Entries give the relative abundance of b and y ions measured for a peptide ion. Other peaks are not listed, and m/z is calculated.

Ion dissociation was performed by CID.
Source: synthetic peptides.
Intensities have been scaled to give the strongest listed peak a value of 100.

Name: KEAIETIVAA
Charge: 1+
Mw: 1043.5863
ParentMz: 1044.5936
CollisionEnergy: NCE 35
|| Mass || Height || Ion ||
|| 442.266 || 2.0 || b4 ||
|| 571.309 || 12.0 || b5 ||
|| 672.356 || 7.0 || b6 ||
|| 785.440 || 61.0 || b7 ||
|| 884.509 || 95.0 || b8 ||
|| 955.546 || 100.0 || b9 ||

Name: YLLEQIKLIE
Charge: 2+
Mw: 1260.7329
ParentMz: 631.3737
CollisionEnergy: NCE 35
|| Mass || Height || Ion ||
|| 261.145 || 15.0 || y2 ||
|| 277.155 || 23.0 || b2 ||
|| 374.229 || 6.0 || y3 ||
|| 390.239 || 10.0 || b3 ||
|| 444.763 || 4.0 || b7^2+ ||
|| 493.300 || 12.0 || y8^2+ ||
|| 501.305 || 55.0 || b8^2+ ||
|| 502.324 || 28.0 || y4 ||
|| 519.281 || 11.0 || b4 ||
|| 549.842 || 4.0 || y9^2+ ||
|| 557.847 || 48.0 || b9^2+ ||
|| 615.408 || 17.0 || y5 ||
|| 647.340 || 8.0 || b5 ||
|| 743.466 || 20.0 || y6 ||
|| 760.424 || 32.0 || b6 ||
|| 872.509 || 28.0 || y7 ||
|| 888.519 || 15.0 || b7 ||
|| 985.593 || 46.0 || y8 ||
|| 1001.603 || 100.0 || b8 ||
|| 1098.677 || 1.0 || y9 ||
|| 1114.687 || 61.0 || b9 ||

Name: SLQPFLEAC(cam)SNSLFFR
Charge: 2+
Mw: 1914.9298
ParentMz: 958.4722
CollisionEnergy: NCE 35
|| Mass || Height || Ion ||
|| 322.187 || 3.0 || y2 ||
|| 329.182 || 2.0 || b3 ||
|| 469.256 || 13.0 || y3 ||
|| 573.303 || 2.0 || b5 ||
|| 582.340 || 4.0 || y4 ||
|| 669.372 || 7.0 || y5 ||
|| 686.387 || 9.0 || b6 ||
|| 783.415 || 5.0 || y6 ||
|| 794.385 || 100.0 || y13^2+ ||
|| 815.430 || 11.0 || b7 ||
|| 858.414 || 25.0 || y14^2+ ||
|| 870.447 || 10.0 || y7 ||
|| 886.467 || 8.0 || b8 ||
|| 914.956 || 1.0 || y15^2+ ||
|| 1030.477 || 16.0 || y8 ||
|| 1046.498 || 5.0 || b9 ||
|| 1101.515 || 27.0 || y9 ||
|| 1133.530 || 2.0 || b10 ||
|| 1230.557 || 26.0 || y10 ||
|| 1247.573 || 2.0 || b11 ||
|| 1334.604 || 2.0 || b12 ||
|| 1343.641 || 9.0 || y11 ||
|| 1447.689 || 5.0 || b13 ||
|| 1490.710 || 1.0 || y12 ||
|| 1587.762 || 32.0 || y13 ||
|| 1594.757 || 5.0 || b14 ||
|| 1741.825 || 3.0 || b15 ||

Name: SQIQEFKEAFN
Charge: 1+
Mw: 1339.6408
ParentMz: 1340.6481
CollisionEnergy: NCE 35
|| Mass || Height || Ion ||
|| 457.241 || 2.0 || b4 ||
|| 586.283 || 9.0 || b5 ||
|| 608.304 || 8.0 || y5 ||
|| 733.352 || 24.0 || b6 ||
|| 755.372 || 11.0 || y6 ||
|| 861.446 || 7.0 || b7 ||
|| 884.415 || 6.0 || y7 ||
|| 990.489 || 50.0 || b8 ||
|| 1012.473 || 3.0 || y8 ||
|| 1061.526 || 70.0 || b9 ||
|| 1125.557 || 5.0 || y9 ||
|| 1208.595 || 100.0 || b10 ||

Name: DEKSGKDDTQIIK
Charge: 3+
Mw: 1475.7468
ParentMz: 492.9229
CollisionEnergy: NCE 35
|| Mass || Height || Ion ||
|| 147.113 || 8.0 || y1 ||
|| 187.090 || 1.0 || b3^2+ ||
|| 230.606 || 4.0 || b4^2+ ||
|| 245.077 || 10.0 || b2 ||
|| 251.173 || 2.0 || y4^2+ ||
|| 259.116 || 1.0 || b5^2+ ||
|| 260.197 || 7.0 || y2 ||
|| 301.697 || 1.0 || y5^2+ ||
|| 323.164 || 6.0 || b6^2+ ||
|| 359.211 || 2.0 || y6^2+ ||
|| 373.281 || 12.0 || y3 ||
|| 380.677 || 12.0 || b7^2+ ||
|| 416.724 || 7.0 || y7^2+ ||
|| 438.191 || 16.0 || b8^2+ ||
|| 460.204 || 11.0 || b4 ||
|| 480.772 || 62.0 || y8^2+ ||
|| 501.340 || 7.0 || y4 ||
|| 509.282 || 11.0 || y9^2+ ||
|| 517.225 || 6.0 || b5 ||
|| 552.744 || 51.0 || b10^2+ ||
|| 602.387 || 26.0 || y5 ||
|| 609.286 || 29.0 || b11^2+ ||
|| 616.846 || 100.0 || y11^2+ ||
|| 645.320 || 13.0 || b6 ||
|| 665.828 || 21.0 || b12^2+ ||
|| 681.367 || 20.0 || y12^2+ ||
|| 717.414 || 14.0 || y6 ||
|| 760.347 || 2.0 || b7 ||
|| 832.441 || 11.0 || y7 ||
|| 1104.480 || 1.0 || b10 ||

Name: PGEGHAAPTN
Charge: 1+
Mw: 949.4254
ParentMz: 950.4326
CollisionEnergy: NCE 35
|| Mass || Height || Ion ||
|| 478.204 || 9.0 || b5 ||
|| 549.242 || 22.0 || b6 ||
|| 610.294 || 1.0 || y6 ||
|| 620.279 || 100.0 || b7 ||
|| 667.316 || 4.0 || y7 ||
|| 717.331 || 2.0 || b8 ||
|| 796.358 || 2.0 || y8 ||
|| 818.379 || 9.0 || b9 ||
|| 853.380 || 2.0 || y9 ||

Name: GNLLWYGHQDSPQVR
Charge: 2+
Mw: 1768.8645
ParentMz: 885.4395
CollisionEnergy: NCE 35
|| Mass || Height || Ion ||
|| 285.156 || 6.0 || b3 ||
|| 398.240 || 4.0 || b4 ||
|| 471.235 || 2.0 || b8^2+ ||
|| 483.741 || 3.0 || y8^2+ ||
|| 499.299 || 22.0 || y4 ||
|| 512.252 || 3.0 || y9^2+ ||
|| 584.319 || 12.0 || b5 ||
|| 586.331 || 80.0 || y5 ||
|| 593.784 || 6.0 || y10^2+ ||
|| 686.823 || 30.0 || y11^2+ ||
|| 701.358 || 20.0 || y6 ||
|| 743.365 || 23.0 || y12^2+ ||
|| 747.382 || 9.0 || b6 ||
|| 748.849 || 1.0 || b13^2+ ||
|| 799.907 || 13.0 || y13^2+ ||
|| 804.404 || 4.0 || b7 ||
|| 829.416 || 32.0 || y7 ||
|| 856.929 || 4.0 || y14^2+ ||
|| 941.463 || 21.0 || b8 ||
|| 966.475 || 31.0 || y8 ||
|| 1023.497 || 94.0 || y9 ||
|| 1069.521 || 17.0 || b9 ||
|| 1184.548 || 65.0 || b10 ||
|| 1186.560 || 100.0 || y10 ||
|| 1271.580 || 20.0 || b11 ||
|| 1372.639 || 49.0 || y11 ||
|| 1485.723 || 5.0 || y12 ||
|| 1496.692 || 3.0 || b13 ||
|| 1595.760 || 12.0 || b14 ||

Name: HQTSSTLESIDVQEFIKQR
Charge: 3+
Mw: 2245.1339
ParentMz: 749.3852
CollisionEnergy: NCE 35
|| Mass || Height || Ion ||
|| 266.125 || 11.0 || b2 ||
|| 303.178 || 5.0 || y2 ||
|| 346.216 || 4.0 || y5^2+ ||
|| 367.172 || 3.0 || b3 ||
|| 410.737 || 1.0 || y6^2+ ||
|| 431.272 || 10.0 || y3 ||
|| 442.709 || 2.0 || b8^2+ ||
|| 454.204 || 1.0 || b4 ||
|| 474.767 || 2.0 || y7^2+ ||
|| 486.225 || 4.0 || b9^2+ ||
|| 524.301 || 13.0 || y8^2+ ||
|| 541.237 || 3.0 || b5 ||
|| 544.357 || 5.0 || y4 ||
|| 581.814 || 9.0 || y9^2+ ||
|| 600.281 || 4.0 || b11^2+ ||
|| 638.356 || 3.0 || y10^2+ ||
|| 642.284 || 7.0 || b6 ||
|| 649.815 || 3.0 || b12^2+ ||
|| 681.872 || 4.0 || y11^2+ ||
|| 691.425 || 11.0 || y5 ||
|| 713.844 || 8.0 || b13^2+ ||
|| 755.368 || 3.0 || b7 ||
|| 778.365 || 4.0 || b14^2+ ||
|| 802.936 || 4.0 || y13^2+ ||
|| 820.468 || 10.0 || y6 ||
|| 851.900 || 2.0 || b15^2+ ||
|| 853.460 || 3.0 || y14^2+ ||
|| 884.411 || 10.0 || b8 ||
|| 896.976 || 3.0 || y15^2+ ||
|| 940.492 || 26.0 || y16^2+ ||
|| 948.526 || 15.0 || y7 ||
|| 971.443 || 4.0 || b9 ||
|| 972.489 || 2.0 || b17^2+ ||
|| 991.015 || 100.0 || y17^2+ ||
|| 1036.518 || 4.0 || b18^2+ ||
|| 1047.595 || 18.0 || y8 ||
|| 1055.045 || 42.0 || y18^2+ ||
|| 1084.527 || 4.0 || b10 ||
|| 1162.621 || 11.0 || y9 ||
|| 1199.554 || 10.0 || b11 ||
|| 1298.622 || 3.0 || b12 ||
|| 1362.738 || 3.0 || y11 ||
|| 1555.724 || 1.0 || b14 ||

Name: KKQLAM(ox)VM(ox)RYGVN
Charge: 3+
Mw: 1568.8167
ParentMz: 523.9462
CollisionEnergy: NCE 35
|| Mass || Height || Ion ||
|| 358.710 || 1.0 || b6^2+ ||
|| 408.244 || 5.0 || b7^2+ ||
|| 427.713 || 8.0 || y7^2+ ||
|| 452.214 || 2.0 || y4 ||
|| 481.762 || 9.0 || b8^2+ ||
|| 498.340 || 7.0 || b4 ||
|| 501.231 || 4.0 || y8^2+ ||
|| 536.749 || 1.0 || y9^2+ ||
|| 559.812 || 5.0 || b9^2+ ||
|| 569.377 || 2.0 || b5 ||
|| 593.291 || 2.0 || y10^2+ ||
|| 608.315 || 6.0 || y5 ||
|| 641.344 || 7.0 || b10^2+ ||
|| 669.855 || 6.0 || b11^2+ ||
|| 719.389 || 100.0 || b12^2+ ||
|| 721.368 || 9.0 || y12^2+ ||
|| 755.350 || 9.0 || y6 ||
|| 854.419 || 5.0 || y7 ||

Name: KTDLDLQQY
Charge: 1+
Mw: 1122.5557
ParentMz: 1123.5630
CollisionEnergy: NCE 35
|| Mass || Height || Ion ||
|| 345.177 || 3.0 || b3 ||
|| 438.198 || 6.0 || y3 ||
|| 458.261 || 13.0 || b4 ||
|| 551.282 || 6.0 || y4 ||
|| 573.288 || 69.0 || b5 ||
|| 666.309 || 12.0 || y5 ||
|| 686.372 || 67.0 || b6 ||
|| 779.393 || 36.0 || y6 ||
|| 814.430 || 87.0 || b7 ||
|| 894.420 || 2.0 || y7 ||
|| 942.489 || 100.0 || b8 ||
|| 995.468 || 8.0 || y8 ||

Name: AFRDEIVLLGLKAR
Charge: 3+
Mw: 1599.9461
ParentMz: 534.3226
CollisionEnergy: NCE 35
|| Mass || Height || Ion ||
|| 175.119 || 8.7 || y1 ||
|| 219.113 || 1.4 || b2 ||
|| 244.171 || 1.4 || y4^2+ ||
|| 246.156 || 5.8 || y2 ||
|| 272.682 || 11.6 || y5^2+ ||
|| 329.224 || 17.4 || y6^2+ ||
|| 366.687 || 2.9 || b6^2+ ||
|| 374.251 || 14.5 || y3 ||
|| 375.214 || 4.3 || b3 ||
|| 385.766 || 17.4 || y7^2+ ||
|| 416.222 || 8.7 || b7^2+ ||
|| 435.300 || 7.2 || y8^2+ ||
|| 472.764 || 18.8 || b8^2+ ||
|| 487.335 || 23.2 || y4 ||
|| 490.241 || 7.2 || b4 ||
|| 491.842 || 7.2 || y9^2+ ||
|| 544.357 || 100.0 || y5 ||
|| 556.364 || 5.8 || y10^2+ ||
|| 557.816 || 4.3 || b10^2+ ||
|| 613.877 || 4.3 || y11^2+ ||
|| 614.358 || 4.3 || b11^2+ ||
|| 619.283 || 7.2 || b5 ||
|| 657.441 || 52.2 || y6 ||
|| 678.406 || 2.9 || b12^2+ ||
|| 691.928 || 2.9 || y12^2+ ||
|| 713.924 || 5.8 || b13^2+ ||
|| 732.367 || 26.1 || b6 ||
|| 770.525 || 20.3 || y7 ||
|| 831.436 || 43.5 || b7 ||
|| 869.593 || 2.9 || y8 ||
|| 944.520 || 33.3 || b8 ||
|| 1057.604 || 4.3 || b9 ||
|| 1114.625 || 2.9 || b10 ||
|| 1227.710 || 1.4 || b11 ||

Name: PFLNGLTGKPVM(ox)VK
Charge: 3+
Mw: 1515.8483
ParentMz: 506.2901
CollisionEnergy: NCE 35
|| Mass || Height || Ion ||
|| 245.128 || 9.0 || b2 ||
|| 246.181 || 2.0 || y2 ||
|| 295.173 || 2.0 || y5^2+ ||
|| 358.213 || 3.0 || b3 ||
|| 359.220 || 1.0 || y6^2+ ||
|| 393.217 || 3.0 || y3 ||
|| 438.255 || 3.0 || y8^2+ ||
|| 464.766 || 2.0 || b9^2+ ||
|| 472.255 || 3.0 || b4 ||
|| 492.285 || 6.0 || y4 ||
|| 494.797 || 6.0 || y9^2+ ||
|| 523.307 || 3.0 || y10^2+ ||
|| 529.277 || 2.0 || b5 ||
|| 580.329 || 17.0 || y11^2+ ||
|| 589.338 || 23.0 || y5 ||
|| 636.871 || 100.0 || y12^2+ ||
|| 642.361 || 5.0 || b6 ||
|| 685.879 || 2.0 || b13^2+ ||
|| 710.405 || 49.0 || y13^2+ ||
|| 774.454 || 4.0 || y7 ||
|| 875.502 || 4.0 || y8 ||

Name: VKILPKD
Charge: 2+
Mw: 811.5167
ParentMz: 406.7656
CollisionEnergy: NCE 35
|| Mass || Height || Ion ||
|| 134.045 || 2.0 || y1 ||
|| 228.171 || 35.0 || b2 ||
|| 262.140 || 4.0 || y2 ||
|| 340.247 || 11.0 || b6^2+ ||
|| 341.255 || 13.0 || b3 ||
|| 357.231 || 21.0 || y6^2+ ||
|| 359.193 || 51.0 || y3 ||
|| 454.339 || 17.0 || b4 ||
|| 472.277 || 24.0 || y4 ||
|| 551.392 || 2.0 || b5 ||
|| 585.361 || 100.0 || y5 ||
|| 679.487 || 5.0 || b6 ||
|| 713.456 || 2.0 || y6 ||